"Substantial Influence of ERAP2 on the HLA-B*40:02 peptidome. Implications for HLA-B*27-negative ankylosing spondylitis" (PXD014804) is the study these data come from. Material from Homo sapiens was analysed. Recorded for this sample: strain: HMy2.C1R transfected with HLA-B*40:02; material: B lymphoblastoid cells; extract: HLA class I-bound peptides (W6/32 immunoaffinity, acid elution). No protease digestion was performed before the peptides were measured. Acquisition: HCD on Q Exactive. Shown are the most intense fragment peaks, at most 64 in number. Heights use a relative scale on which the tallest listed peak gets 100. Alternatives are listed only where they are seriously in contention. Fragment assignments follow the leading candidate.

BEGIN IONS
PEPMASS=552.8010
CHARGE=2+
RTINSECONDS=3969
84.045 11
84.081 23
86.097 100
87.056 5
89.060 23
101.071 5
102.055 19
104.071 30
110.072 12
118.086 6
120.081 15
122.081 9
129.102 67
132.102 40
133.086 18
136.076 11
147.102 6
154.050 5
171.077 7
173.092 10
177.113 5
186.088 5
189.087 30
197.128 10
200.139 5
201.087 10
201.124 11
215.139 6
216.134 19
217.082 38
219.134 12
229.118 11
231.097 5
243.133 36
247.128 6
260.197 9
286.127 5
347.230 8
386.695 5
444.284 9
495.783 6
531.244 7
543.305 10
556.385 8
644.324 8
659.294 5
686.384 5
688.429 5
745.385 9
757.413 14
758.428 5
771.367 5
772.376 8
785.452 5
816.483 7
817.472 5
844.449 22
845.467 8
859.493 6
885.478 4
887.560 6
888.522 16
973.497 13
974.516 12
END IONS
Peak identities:
  84.045 immonium E-H2O
  86.097 immonium L/I
  102.055 immonium E
  132.102 y1
  189.087 a2
  217.082 b2
  243.133 y2-H2O
  531.244 b5
  644.324 b6
  745.385 b7
  817.472 y7
  844.449 b8
  888.522 y8
  973.497 b9
Sequence: SEASRLTVEL (secure, 99%)
Chemical formula: C46H81N13O18; Calculated monoisotopic mass: 1103.5823 Da; Share of listed intensity explained: 41%; Species: Homo sapiens; Neutral mass: 1103.587 Da; Order not fixed by the main ion series: S1-E2, S4-R5
Likely co-fragmented peptide: SEAKDLISKL (2+, m/z 552.32): y2 260.197, y3 347.230, y6 688.429, b7 757.413, y8 887.560